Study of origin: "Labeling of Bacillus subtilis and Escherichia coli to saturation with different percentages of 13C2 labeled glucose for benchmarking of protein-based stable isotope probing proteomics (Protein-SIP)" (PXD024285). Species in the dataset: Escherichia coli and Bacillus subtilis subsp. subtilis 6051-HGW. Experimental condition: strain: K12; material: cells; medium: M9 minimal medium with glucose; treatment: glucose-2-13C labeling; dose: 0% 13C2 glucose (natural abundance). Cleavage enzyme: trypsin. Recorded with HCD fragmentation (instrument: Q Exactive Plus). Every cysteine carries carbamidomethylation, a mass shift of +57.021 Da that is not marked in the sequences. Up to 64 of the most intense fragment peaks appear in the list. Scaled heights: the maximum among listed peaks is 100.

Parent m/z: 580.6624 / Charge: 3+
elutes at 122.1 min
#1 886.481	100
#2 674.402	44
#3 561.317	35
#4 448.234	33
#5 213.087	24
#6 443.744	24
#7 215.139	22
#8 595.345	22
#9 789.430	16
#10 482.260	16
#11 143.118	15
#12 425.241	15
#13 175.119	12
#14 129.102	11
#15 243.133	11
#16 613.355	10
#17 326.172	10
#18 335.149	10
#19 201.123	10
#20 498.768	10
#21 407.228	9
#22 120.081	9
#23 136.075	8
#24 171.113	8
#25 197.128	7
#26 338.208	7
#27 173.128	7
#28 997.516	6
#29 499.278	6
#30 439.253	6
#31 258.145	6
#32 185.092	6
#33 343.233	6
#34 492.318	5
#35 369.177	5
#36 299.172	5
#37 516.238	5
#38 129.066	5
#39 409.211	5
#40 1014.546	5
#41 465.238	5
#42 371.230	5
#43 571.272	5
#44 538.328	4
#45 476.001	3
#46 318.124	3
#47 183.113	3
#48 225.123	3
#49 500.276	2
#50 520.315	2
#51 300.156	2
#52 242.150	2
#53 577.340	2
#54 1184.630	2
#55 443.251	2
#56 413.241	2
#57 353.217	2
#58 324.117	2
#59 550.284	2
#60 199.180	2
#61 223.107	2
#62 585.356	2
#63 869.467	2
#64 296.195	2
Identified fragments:
886.481 y(7)
674.402 y(5)
561.317 y(4)
448.234 y(3)
213.087 int. PD
443.744 y(7)^2
215.139 a(2)
595.345 b(6)-18
789.430 y(6)
143.118 int. IG-28
425.241 b(4)-18
175.119 y(1)
243.133 b(2)
613.355 b(6)
326.172 int. PDI
335.149 y(2)
201.123 int. LS
498.768 y(8)-18^2
171.113 int. IG
338.208 b(3)-18
173.128 int. LS-28
997.516 y(8)-17
439.253 int. PDIL
258.145 int. SIG
185.092 int. PD-28
299.172 int. GIQ
1014.546 y(8)
371.230 int. LSIG
538.328 b(5)-18
318.124 y(2)-17
183.113 int. LS-18
225.123 b(2)-18
242.150 int. IQ
443.251 b(4)
Possible peptides:
* ELLSIGIQPDILICR, very high, 99%
Modifications: only the fixed ones | Formula: C77H134N20O23S | Matched intensity: 78% | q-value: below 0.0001 | Source protein: CTP synthase (pyrG, P0A7E7) | Protein positions: 197-211 | Species: Escherichia coli | Precursor neutral mass: 1738.965 Da | Order not shown by the fragments: E1-L2, L3-S4, I5-G6